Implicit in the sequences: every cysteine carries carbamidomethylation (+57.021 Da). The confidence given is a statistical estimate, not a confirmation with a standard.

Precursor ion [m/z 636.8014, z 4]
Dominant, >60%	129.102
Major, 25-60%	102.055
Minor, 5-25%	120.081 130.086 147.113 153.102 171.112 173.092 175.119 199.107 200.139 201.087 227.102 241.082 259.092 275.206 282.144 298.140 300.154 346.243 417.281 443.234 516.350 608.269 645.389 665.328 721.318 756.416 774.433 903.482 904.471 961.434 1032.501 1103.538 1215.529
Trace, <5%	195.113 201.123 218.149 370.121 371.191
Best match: (+42.01)-KEAAEEKEEEPEAEEEEVAAKK (0.99)
Calculated monoisotopic mass: 2543.1763 Da; Precursor error: +0.1 ppm; Source protein: Neurofilament medium polypeptide (NEFM, P07197); Species: Homo sapiens; Neutral mass: 2543.176 Da; Order taken from the database: A4-E10, P11-E12
Peak assignments:
mz,ion
102.055,E immonium
129.102,y1-H2O
130.086,y1-NH3
147.113,y1
171.112,b1
173.092,int. EA-CO
199.107,int. EP-CO
200.139,int. AK
201.087,int. EA
227.102,int. EP
241.082,int. EE-H2O
259.092,int. EE
275.206,y2
282.144,b2-H2O
298.140,int. PEA
300.154,b2
346.243,y3
371.191,b3
417.281,y4
443.234,y8-H2O^2+
516.350,y5
608.269,b10^2+
645.389,y6
665.328,y12^2+
721.318,b12^2+
756.416,y7-H2O
774.433,y7
903.482,y8
1032.501,y9
1103.538,y10
1215.529,b10

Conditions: This one is from Homo sapiens. The sample: run type: fraction series; material: post-mortem brain tissue; clinical group: dementia; fraction: ERLIC fraction 15. The digestion used trypsin. The method of fragmentation was HCD.